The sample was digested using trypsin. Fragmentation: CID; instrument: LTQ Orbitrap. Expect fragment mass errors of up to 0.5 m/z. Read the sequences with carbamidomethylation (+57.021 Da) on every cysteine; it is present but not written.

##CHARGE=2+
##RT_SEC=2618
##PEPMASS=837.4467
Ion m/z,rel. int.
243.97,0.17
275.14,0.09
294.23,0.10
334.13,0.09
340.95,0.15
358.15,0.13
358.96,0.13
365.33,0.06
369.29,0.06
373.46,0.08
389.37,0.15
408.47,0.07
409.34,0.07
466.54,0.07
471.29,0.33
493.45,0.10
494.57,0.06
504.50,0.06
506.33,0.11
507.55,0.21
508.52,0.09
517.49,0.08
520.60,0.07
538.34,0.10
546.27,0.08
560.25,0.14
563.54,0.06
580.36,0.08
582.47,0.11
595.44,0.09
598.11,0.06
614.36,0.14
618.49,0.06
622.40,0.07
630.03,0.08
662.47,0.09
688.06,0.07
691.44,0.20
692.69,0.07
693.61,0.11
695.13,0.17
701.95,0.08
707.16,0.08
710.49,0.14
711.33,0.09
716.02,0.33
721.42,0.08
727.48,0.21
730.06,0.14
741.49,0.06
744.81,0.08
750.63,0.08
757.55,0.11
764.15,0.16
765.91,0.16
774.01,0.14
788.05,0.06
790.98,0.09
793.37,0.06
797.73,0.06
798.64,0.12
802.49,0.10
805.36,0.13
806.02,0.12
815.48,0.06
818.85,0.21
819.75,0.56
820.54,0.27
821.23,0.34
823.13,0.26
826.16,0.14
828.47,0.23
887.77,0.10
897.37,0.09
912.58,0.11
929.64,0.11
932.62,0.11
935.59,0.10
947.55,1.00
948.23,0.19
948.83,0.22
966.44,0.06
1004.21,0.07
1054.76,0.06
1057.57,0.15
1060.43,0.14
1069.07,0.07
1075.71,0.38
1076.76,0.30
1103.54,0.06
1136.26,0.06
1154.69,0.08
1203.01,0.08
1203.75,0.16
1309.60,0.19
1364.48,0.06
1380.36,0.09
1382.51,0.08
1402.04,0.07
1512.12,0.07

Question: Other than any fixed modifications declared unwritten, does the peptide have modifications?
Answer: No modification to report.

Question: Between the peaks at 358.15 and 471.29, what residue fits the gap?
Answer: The spacing of 113.14 matches leucine or isoleucine (L/I), whose residue mass is 113.08.

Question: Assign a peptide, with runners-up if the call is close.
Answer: NENLKKPEVQEAFK
Conf.: 99%
Not ruled out: none

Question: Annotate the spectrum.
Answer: 294.23: y2, 358.15: b3, 365.33: y3, 471.29: b4, 538.34: y9 2+, 622.40: y5, 710.49: b6-NH3, 716.02: y12 2+, 721.42: y6, 727.48: b6, 828.47: prec-H2O 2+, 935.59: b8-H2O, 947.55: y8, 1075.71: y9, 1076.76: y9 iso1, 1203.75: y10, 1309.60: b11